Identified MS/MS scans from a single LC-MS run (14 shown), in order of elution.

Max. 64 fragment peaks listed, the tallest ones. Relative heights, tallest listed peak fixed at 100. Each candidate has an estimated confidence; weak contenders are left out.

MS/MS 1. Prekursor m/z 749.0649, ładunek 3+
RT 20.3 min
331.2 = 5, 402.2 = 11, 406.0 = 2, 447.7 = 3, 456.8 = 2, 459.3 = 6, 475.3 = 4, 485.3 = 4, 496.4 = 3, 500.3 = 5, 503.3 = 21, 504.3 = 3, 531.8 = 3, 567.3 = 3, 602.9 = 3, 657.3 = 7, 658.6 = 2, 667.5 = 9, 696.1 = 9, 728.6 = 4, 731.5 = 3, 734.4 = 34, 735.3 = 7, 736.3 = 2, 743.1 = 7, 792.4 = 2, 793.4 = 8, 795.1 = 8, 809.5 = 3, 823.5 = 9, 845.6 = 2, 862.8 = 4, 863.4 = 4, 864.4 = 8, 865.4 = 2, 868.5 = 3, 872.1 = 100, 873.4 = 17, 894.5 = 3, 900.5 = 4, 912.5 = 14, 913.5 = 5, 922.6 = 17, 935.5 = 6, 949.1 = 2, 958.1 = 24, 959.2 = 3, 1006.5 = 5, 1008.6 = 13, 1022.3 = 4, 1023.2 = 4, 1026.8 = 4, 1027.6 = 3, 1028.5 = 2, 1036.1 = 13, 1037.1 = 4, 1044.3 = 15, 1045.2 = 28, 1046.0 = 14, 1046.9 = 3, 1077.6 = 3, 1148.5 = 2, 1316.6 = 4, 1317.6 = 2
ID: [TMT6plex]-TATPGPGTPAAAAAAGPRPC[Nethylmaleimide]R (confidence 99%)
Mass error: +4.1 ppm | Bonds covered: 8 of 20 | Order taken from the database: P6-T8, P9-R18, P19-C20
Annotated peaks:
331.2 b1
402.2 b2
475.3 a3
485.3 b3-H2O
500.3 y3
503.3 b3
504.3 b3 isotope
531.8 b10-H2O++
567.3 b11-H2O++
657.3 b5
667.5 y13++
793.4 b7-H2O or y6-NH3
795.1 y16++
823.5 y17++
872.1 y18++
873.4 b18++
894.5 b8-H2O
912.5 b8
913.5 b8 isotope
922.6 y19++
958.1 y20++
1006.5 y9-NH3
1036.1 b20++
1148.5 y11-NH3

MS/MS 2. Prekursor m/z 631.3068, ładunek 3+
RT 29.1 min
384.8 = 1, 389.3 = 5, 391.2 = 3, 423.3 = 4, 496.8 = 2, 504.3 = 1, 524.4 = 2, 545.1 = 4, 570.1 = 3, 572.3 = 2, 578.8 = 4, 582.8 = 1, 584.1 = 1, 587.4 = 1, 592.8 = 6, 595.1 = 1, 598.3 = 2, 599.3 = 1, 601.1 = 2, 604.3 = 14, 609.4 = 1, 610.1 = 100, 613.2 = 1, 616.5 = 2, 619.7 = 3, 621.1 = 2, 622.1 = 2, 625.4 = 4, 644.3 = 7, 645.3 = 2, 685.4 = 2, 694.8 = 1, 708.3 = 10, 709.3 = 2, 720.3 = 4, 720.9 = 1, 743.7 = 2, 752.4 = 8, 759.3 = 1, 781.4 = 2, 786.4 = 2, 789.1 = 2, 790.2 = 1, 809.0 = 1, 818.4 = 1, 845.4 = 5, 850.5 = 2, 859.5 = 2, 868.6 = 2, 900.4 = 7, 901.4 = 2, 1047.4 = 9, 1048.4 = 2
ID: [TMT6plex]-NC[Nethylmaleimide]LTNFHGM[Oxidation]DLTR (confidence 99%)
Mass error: +3.5 ppm | Bonds covered: 5 of 12 | Order taken from the database: N1-L3, T4-N5, G8-D10, L11-R13
Annotated peaks:
389.3 y3
423.3 y7++
592.8 b7++
604.3 y10++
625.4 precursor-H2O+++
708.3 y6
709.3 y6 isotope
752.4 b10++
845.4 y7
850.5 b12-H2O++
900.4 b5
901.4 b5 isotope
1047.4 b6
1048.4 b6 isotope

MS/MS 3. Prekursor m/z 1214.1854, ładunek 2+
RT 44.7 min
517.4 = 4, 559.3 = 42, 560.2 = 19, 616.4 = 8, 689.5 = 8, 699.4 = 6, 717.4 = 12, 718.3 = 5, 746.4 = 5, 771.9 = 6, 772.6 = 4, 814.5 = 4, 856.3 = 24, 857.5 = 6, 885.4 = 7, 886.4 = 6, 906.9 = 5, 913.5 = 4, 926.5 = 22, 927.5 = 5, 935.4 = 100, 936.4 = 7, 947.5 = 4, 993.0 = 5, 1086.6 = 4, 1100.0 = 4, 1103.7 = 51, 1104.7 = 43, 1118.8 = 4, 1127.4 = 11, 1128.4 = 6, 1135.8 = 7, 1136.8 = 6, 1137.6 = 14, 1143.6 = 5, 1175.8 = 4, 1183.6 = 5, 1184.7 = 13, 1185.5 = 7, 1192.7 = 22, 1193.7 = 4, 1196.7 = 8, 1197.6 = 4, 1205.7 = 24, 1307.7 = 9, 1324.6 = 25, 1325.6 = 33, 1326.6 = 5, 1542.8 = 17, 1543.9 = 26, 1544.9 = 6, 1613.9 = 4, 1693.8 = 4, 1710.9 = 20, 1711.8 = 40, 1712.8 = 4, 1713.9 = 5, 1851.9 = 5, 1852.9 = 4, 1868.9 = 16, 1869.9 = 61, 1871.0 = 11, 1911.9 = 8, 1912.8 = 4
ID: [TMT6plex]-TLDGTPAPNIDK[TMT6plex]TELVER (confidence 99%)
Mass error: +5.8 ppm | Bonds covered: 9 of 17 | Order taken from the database: T1-D3, P8-D11, T13-E14, L15-E17
Annotated peaks:
559.3 b3
560.2 b3 isotope
616.4 b4
689.5 a5
699.4 b5-H2O
717.4 b5
718.3 b5 isotope
746.4 y6
771.9 y11++
814.5 b6
856.3 y13++
885.4 b7
935.4 y15++
1086.6 y7-NH3
1103.7 y7
1104.7 y7 isotope
1127.4 b17++
1192.7 b10-NH3
1193.7 b10-NH3 isotope
1307.7 b11-NH3
1324.6 b11
1542.8 y11
1613.9 y12
1693.8 y13-NH3
1710.9 y13
1851.9 y15-NH3
1852.9 y15-NH3 isotope
1868.9 y15
1911.9 b14
1912.8 b14 isotope

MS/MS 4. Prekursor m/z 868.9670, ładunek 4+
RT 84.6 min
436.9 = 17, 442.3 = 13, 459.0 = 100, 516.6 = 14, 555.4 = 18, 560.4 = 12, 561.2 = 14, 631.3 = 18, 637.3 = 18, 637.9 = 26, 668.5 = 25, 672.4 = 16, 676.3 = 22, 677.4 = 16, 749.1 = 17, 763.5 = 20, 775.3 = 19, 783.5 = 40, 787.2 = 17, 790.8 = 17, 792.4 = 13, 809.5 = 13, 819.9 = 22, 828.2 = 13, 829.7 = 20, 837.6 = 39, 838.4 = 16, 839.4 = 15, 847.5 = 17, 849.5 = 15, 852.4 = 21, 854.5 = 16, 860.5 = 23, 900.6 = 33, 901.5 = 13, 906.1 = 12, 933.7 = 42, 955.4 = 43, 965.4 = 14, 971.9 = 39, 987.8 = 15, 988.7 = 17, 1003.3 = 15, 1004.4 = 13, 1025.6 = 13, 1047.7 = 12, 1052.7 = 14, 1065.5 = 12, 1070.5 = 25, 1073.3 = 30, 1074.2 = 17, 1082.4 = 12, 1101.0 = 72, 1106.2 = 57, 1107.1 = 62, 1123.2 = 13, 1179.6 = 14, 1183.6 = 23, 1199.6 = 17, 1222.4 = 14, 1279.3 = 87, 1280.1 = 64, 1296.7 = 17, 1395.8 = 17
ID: [TMT6plex]-DTDDVPMILVGNK[TMT6plex]C[Nethylmaleimide]DLEDERVVGK[TMT6plex] (confidence 99%)
Mass error: +5.5 ppm | Bonds covered: 11 of 23 | Order taken from the database: D1-D3, P6-M7, G11-N12, K13-D15, L16-D18, E19-R20, V21-K24
Annotated peaks:
459.0 y6++
561.2 b3
631.3 y4
676.3 b4
749.1 y15+++
775.3 b5
854.5 b6-H2O
900.6 y19+++
933.7 y20+++
971.9 y21+++
987.8 y12++
1003.3 b7
1073.3 y14++
1101.0 b15++
1179.6 y16++
1279.3 b18++

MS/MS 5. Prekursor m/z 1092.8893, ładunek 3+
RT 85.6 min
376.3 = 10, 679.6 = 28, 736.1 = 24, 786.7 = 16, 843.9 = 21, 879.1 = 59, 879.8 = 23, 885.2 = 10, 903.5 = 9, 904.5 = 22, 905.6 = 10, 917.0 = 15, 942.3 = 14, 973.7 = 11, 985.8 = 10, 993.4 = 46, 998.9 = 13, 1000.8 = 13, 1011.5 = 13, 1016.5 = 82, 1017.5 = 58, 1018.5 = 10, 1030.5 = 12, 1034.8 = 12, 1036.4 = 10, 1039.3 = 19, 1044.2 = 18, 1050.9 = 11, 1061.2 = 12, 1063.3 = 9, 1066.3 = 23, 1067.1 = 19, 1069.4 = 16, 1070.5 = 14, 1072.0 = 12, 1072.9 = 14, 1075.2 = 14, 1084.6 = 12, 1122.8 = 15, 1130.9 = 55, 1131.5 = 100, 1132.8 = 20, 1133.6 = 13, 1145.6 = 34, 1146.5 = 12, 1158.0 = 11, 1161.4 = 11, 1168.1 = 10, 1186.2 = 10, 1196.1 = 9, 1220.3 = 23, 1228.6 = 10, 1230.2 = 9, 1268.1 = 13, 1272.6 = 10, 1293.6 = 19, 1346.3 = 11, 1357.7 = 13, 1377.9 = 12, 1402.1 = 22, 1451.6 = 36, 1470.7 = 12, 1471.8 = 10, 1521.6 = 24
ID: [TMT6plex]-AYHEQLSVAEITNAC[Nethylmaleimide]FEPANQMVK[TMT6plex] (confidence 99%)
Mass error: +3.1 ppm | Bonds covered: 12 of 23 | Order taken from the database: A1-A9, P18-N20, Q21-M22
Annotated peaks:
376.3 y1
679.6 b10++
736.1 b11++
786.7 b12++
843.9 b13++
879.1 b14++
993.4 b15++
1016.5 y7
1017.5 y7 isotope
1131.5 b17++
1145.6 y8
1146.5 y8 isotope
1228.6 b9
1272.6 b20++
1357.7 b10
1402.1 b22++
1451.6 b23++
1470.7 b11
1471.8 b11 isotope

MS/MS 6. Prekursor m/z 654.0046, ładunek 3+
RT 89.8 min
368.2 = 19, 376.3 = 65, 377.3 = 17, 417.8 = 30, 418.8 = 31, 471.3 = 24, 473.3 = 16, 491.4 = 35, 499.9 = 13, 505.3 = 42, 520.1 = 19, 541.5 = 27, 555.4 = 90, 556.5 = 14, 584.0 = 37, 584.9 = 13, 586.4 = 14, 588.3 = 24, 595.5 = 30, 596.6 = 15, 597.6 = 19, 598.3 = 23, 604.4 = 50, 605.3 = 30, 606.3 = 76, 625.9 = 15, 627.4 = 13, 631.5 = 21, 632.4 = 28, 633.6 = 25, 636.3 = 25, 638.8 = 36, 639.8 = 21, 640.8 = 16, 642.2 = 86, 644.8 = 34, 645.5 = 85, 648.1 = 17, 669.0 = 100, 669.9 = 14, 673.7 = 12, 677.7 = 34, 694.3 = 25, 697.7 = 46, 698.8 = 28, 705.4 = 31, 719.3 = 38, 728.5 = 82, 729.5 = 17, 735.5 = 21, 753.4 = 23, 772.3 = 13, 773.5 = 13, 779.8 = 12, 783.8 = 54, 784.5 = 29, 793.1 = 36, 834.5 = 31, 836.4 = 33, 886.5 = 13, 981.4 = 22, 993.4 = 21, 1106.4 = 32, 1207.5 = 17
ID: [TMT6plex]-WC[Nethylmaleimide]EYGLTFTEK[TMT6plex] (confidence 99%)
Mass error: +3.4 ppm | Bonds covered: 6 of 10 | Order taken from the database: W1-G5
Annotated peaks:
376.3 y1
377.3 y1 isotope
505.3 y2
588.3 y3-H2O
595.5 b7-H2O++
604.4 b7++
606.3 y3
648.1 precursor-H2O+++
669.0 b8-H2O++
677.7 b8++
719.3 b9-H2O++
728.5 b9++
753.4 y4
793.1 b10++
993.4 b5
1106.4 b6
1207.5 b7

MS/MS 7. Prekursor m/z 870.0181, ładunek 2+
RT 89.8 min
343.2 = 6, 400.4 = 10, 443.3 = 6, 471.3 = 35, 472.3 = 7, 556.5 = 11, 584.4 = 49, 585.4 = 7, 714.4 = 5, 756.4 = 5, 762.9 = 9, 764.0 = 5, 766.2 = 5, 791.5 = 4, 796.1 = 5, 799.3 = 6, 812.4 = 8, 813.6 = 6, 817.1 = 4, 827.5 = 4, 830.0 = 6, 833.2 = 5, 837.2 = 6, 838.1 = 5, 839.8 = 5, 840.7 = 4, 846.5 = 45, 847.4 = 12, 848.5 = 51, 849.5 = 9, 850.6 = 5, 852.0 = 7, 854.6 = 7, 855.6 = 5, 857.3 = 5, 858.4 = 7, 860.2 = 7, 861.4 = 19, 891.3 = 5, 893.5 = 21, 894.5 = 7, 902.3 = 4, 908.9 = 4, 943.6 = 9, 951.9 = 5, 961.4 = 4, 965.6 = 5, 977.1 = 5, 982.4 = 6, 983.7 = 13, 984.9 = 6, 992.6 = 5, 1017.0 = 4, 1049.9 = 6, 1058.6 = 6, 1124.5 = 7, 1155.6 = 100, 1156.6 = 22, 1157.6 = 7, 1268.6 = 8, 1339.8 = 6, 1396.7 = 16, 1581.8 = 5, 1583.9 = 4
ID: [TMT6plex]-LGALPPDISTLGSLR (confidence 99%)
Mass error: +1.4 ppm | Bonds covered: 7 of 14 | Order taken from the database: I8-R15
Annotated peaks:
343.2 b1
400.4 b2
443.3 a3
471.3 b3
472.3 b3 isotope
556.5 a4
584.4 b4
585.4 b4 isotope
846.5 y8
847.4 y8 isotope
893.5 b7
894.5 b7 isotope
943.6 y9-H2O
961.4 y9
1058.6 y10
1155.6 y11
1156.6 y11 isotope
1268.6 y12
1339.8 y13
1396.7 y14

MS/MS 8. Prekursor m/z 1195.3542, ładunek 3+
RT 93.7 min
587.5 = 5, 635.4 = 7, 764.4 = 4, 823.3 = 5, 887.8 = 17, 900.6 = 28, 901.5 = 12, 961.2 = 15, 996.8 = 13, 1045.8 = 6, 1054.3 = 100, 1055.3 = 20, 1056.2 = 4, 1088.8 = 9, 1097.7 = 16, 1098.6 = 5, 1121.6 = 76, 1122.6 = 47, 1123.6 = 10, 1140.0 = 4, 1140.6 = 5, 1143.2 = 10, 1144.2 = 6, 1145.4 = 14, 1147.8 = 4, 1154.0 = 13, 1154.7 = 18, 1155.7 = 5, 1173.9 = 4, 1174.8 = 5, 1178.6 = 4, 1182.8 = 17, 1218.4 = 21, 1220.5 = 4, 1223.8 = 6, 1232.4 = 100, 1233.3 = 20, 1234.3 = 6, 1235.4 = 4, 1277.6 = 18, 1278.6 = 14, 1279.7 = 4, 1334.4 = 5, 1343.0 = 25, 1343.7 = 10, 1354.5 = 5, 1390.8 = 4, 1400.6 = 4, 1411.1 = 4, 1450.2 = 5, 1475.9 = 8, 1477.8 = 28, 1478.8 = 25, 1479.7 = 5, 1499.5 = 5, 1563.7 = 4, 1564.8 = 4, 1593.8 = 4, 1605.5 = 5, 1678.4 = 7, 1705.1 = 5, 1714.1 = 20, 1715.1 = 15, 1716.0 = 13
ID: [TMT6plex]-K[TMT6plex]VVDNTTAK[TMT6plex]EFADSLGVPFLETSAK[TMT6plex] (confidence 99%)
Mass error: +2.4 ppm | Bonds covered: 12 of 24 | Order taken from the database: V2-D4, N5-E10, F11-A12, P18-F19, T22-K25
Annotated peaks:
587.5 b1
635.4 y4
764.4 y5
887.8 b10++
900.6 b4
901.5 b4 isotope
996.8 b12++
1054.3 b13++
1088.8 b14-H2O++
1097.7 b14++
1121.6 y8
1122.6 y8 isotope
1145.4 b15-H2O++
1154.0 b15++
1182.8 b16++
1220.5 y9
1232.4 b17++
1277.6 y10
1278.6 y10 isotope
1343.0 y21++
1354.5 b19++
1390.8 y11
1411.1 b20++
1477.8 y12
1478.8 y12 isotope
1499.5 y24++

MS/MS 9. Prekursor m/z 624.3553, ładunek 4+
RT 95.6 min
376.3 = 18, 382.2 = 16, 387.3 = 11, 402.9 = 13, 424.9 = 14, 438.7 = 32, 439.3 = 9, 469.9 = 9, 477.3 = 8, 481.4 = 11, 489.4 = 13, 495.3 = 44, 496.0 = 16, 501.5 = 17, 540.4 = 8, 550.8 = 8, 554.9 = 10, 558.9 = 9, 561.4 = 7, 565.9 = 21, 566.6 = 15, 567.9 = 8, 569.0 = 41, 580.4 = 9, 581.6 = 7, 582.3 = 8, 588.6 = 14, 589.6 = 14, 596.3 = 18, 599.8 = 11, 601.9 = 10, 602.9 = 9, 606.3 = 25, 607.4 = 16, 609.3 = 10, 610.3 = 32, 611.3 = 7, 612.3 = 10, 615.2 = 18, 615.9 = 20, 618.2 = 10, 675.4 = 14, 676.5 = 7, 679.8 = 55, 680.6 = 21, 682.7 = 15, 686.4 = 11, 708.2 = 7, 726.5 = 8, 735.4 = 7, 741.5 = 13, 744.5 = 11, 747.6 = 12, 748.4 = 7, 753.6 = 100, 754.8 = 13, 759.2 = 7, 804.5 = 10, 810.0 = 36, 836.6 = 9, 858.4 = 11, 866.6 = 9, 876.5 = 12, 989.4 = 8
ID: [TMT6plex]-HAPC[Nethylmaleimide]ILFIDEIDAIGRK[TMT6plex] (confidence 99%)
Mass error: +4.1 ppm | Bonds covered: 6 of 16 | Order taken from the database: H1-C4, I8-E10, I11-R16
Annotated peaks:
376.3 y1
438.7 b5++ or b2
495.3 b6++
569.0 b7++
679.8 y10++
735.4 a4
747.6 b10++
753.6 y11++
810.0 y12++
866.6 y13++
876.5 b5

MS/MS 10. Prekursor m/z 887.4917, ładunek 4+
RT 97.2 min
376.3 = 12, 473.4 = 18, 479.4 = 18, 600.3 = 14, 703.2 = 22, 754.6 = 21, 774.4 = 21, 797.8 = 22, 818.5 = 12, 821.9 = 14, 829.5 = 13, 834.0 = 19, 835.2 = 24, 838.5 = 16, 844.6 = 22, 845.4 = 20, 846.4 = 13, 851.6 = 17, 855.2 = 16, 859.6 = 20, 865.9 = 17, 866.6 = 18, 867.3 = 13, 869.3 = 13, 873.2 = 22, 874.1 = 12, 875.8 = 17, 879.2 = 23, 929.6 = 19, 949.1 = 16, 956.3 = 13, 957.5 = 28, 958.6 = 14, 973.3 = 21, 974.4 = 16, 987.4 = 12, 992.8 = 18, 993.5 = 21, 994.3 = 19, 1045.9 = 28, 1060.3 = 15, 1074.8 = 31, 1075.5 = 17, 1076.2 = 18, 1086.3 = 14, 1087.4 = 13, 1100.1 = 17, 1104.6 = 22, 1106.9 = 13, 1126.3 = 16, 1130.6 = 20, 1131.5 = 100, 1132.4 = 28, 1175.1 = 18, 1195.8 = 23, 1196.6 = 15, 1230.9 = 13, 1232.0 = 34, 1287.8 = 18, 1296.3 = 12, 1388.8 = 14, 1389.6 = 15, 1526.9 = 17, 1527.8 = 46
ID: [TMT6plex]-AEGSEAAQLAEIYGK[TMT6plex]LEEIEADK[TMT6plex]APAR (confidence 99%)
Mass error: +5.4 ppm | Bonds covered: 9 of 26 | Order taken from the database: A1-E5, A7-Q8, L9-A10, Y13-E18, I19-E20, A21-D22, K23-R27
Annotated peaks:
479.4 y7++
600.3 y9++
703.2 b5
774.4 b6
957.5 y7
958.6 y7 isotope
973.3 b8
974.4 b8 isotope
1074.8 y15++
1131.5 y16++
1195.8 y17++
1287.8 y19++
1388.8 b22++

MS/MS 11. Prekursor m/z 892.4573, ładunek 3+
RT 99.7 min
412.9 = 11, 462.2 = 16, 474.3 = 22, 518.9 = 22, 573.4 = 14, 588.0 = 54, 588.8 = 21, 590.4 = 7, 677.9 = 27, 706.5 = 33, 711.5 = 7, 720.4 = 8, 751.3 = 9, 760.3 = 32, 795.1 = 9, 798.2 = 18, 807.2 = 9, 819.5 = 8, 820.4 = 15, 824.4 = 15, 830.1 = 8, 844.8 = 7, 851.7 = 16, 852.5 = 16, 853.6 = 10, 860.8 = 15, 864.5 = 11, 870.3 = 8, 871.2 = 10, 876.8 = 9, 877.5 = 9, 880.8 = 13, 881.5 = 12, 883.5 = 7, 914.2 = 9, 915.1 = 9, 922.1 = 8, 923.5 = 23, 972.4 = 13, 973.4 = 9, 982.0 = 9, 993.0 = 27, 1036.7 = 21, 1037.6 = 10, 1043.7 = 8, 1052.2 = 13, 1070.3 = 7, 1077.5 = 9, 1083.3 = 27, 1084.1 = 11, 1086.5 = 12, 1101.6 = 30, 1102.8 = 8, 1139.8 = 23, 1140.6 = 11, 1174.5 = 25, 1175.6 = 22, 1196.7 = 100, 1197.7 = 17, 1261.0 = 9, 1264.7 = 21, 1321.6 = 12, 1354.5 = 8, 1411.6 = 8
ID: [TMT6plex]-SPPTVLVIC[Nethylmaleimide]GPGNNGGDGLVC[Nethylmaleimide]AR (confidence 99%)
Mass error: +3.4 ppm | Bonds covered: 12 of 22 | Order taken from the database: S1-P3, T4-V5, P11-N13, G16-L19, C21-R23
Annotated peaks:
474.3 y3
573.4 y4
677.9 y13++
706.5 y14++
711.5 b5
820.4 y15++
824.4 b6
852.5 b14++
876.8 y16++
881.5 b15++
923.5 b7
972.4 y9
973.4 y9 isotope
1036.7 b8
1037.6 b8 isotope
1052.2 b19++
1083.3 y20++
1086.5 y10
1101.6 b20++
1264.7 b9
1321.6 b10
1354.5 y13
1411.6 y14

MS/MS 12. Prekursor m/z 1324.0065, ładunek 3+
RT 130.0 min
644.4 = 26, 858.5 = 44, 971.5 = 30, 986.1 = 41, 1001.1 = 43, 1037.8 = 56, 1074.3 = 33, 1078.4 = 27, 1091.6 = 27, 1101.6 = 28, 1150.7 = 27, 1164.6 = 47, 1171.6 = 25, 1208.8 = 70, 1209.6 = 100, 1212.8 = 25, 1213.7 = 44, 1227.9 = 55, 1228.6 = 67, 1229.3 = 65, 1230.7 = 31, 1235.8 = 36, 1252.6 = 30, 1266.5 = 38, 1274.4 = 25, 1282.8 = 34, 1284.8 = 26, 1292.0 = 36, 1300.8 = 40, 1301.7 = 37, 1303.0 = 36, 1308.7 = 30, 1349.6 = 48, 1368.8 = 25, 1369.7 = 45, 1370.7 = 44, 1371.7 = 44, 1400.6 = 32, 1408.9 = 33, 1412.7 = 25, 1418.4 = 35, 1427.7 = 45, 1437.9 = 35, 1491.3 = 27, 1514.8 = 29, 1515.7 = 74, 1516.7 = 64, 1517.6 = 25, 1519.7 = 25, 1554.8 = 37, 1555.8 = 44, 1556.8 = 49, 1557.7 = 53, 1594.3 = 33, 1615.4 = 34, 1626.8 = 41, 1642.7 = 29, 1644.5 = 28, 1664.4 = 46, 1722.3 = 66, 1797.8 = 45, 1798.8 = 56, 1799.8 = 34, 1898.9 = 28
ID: [TMT6plex]-LADDVDLEQVANETHGHVGADLAALC[Nethylmaleimide]SEAALQAIR (confidence 90%)
Mass error: +5.9 ppm | Bonds covered: 9 of 34 | Order taken from the database: L1-D4, V5-D6, E8-Q9, V10-H17, G19-D21, L22-A23, A24-I34
Annotated peaks:
644.4 b4
858.5 b6
971.5 b7
1037.8 b17++
1078.4 b18-H2O++ or b18-NH3++
1208.8 b21++
1228.6 b9
1300.8 b23++
1371.7 y26++
1491.3 y28-H2O++
1554.8 y14
1555.8 y14 isotope
1556.8 y29++
1797.8 y17
1798.8 y17 isotope
1898.9 b34++

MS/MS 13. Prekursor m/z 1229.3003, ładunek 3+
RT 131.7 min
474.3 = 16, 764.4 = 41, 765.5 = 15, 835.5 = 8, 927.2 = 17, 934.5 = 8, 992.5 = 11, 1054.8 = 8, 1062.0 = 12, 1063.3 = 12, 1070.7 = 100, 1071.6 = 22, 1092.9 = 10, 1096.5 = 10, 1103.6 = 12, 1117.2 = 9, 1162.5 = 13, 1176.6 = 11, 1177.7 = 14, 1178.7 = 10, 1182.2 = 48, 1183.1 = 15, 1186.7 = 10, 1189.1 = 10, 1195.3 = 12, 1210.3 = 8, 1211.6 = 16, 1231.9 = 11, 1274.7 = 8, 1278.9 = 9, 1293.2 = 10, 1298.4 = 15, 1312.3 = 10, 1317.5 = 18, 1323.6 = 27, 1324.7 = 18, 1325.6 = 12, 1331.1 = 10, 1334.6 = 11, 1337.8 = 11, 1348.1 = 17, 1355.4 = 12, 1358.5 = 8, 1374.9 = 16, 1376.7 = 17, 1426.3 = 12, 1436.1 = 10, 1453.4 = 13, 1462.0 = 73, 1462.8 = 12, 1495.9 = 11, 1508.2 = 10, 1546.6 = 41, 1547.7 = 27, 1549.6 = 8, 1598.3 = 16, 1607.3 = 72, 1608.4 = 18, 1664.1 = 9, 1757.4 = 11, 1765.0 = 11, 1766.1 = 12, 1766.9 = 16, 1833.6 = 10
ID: [TMT6plex]-MLPTYVC[Nethylmaleimide]ATPDGTEK[TMT6plex]GDFLALDLGGTNFR (confidence 99%)
Mass error: +5.9 ppm | Bonds covered: 13 of 28 | Order taken from the database: M1-L2, P3-T4, A8-T9, P10-D11, G12-E14, G16-D17, F18-L19, L21-D22, L23-R29
Annotated peaks:
474.3 b2
764.4 y7
765.5 y7 isotope
835.5 b5
927.2 y15++
934.5 b6
992.5 y9
1063.3 y10
1070.7 y18++
1096.5 b15++
1162.5 b7
1176.6 y11 or y20++
1182.2 b17++
1312.3 b19++
1323.6 y12
1324.7 y12 isotope
1334.6 b9
1348.1 b20++
1376.7 y23++
1426.3 y24++
1462.0 b22++
1495.9 y14
1508.2 y25++
1546.6 b11 or b24++
1607.3 y27++

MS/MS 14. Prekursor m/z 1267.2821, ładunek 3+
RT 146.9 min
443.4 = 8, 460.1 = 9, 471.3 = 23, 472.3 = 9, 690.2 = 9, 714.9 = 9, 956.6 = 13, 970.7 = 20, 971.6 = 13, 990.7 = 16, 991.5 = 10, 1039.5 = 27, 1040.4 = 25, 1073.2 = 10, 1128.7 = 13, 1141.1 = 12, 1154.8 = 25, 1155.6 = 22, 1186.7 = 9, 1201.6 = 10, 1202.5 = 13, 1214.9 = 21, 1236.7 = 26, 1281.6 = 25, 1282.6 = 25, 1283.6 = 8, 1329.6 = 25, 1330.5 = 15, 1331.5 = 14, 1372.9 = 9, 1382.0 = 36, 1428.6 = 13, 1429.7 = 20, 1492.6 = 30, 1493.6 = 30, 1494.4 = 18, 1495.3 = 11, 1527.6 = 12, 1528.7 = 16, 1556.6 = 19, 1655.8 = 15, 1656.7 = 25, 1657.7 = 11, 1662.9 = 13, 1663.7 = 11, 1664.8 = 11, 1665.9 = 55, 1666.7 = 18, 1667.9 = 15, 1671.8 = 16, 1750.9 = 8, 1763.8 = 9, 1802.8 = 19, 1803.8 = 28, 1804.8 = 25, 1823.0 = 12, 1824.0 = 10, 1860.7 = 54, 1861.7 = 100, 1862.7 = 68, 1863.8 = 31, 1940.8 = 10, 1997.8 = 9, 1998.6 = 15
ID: [TMT6plex]-AGLPC[Nethylmaleimide]QDLEFVQFHPTGIYGAGC[Nethylmaleimide]LITEGC[Nethylmaleimide]R (confidence 99%)
Mass error: +5.2 ppm | Bonds covered: 15 of 29 | Order taken from the database: A1-L3, P4-D7, L8-E9, G17-I18, G20-A21, G22-I25, T26-E27, G28-R30
Annotated peaks:
460.1 y3
471.3 b3
472.3 b3 isotope
690.2 y5
970.7 b14++
1039.5 b7
1073.2 y18++
1154.8 b18++
1186.7 y20++
1201.6 y9
1281.6 b9
1282.6 b9 isotope
1329.6 y11
1330.5 y11 isotope
1428.6 b10
1429.7 y24-H2O++
1492.6 y12
1493.6 y12 isotope
1527.6 b11
1655.8 b12
1662.9 y14
1663.7 y14 isotope
1763.8 y15
1802.8 b13
1860.7 y16
1997.8 y17

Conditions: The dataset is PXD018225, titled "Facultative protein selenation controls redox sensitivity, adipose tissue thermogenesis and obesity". organism=Mus musculus. Tissue homogenized with TCEP and iodoacetamide or NEM alkylation, LysC/trypsin digestion, C18 SPE; nanoLC C18 180 min gradient, data-dependent MS/MS on Orbitrap (Fusion/Velos), some experiments with TMT SPS-MS3 quantitation. Peptides were produced with trypsin as the protease. Spectra were acquired by CID fragmentation; the instrument was LTQ Orbitrap Velos. Fragments were measured at unit resolution, so match them within 0.5 m/z.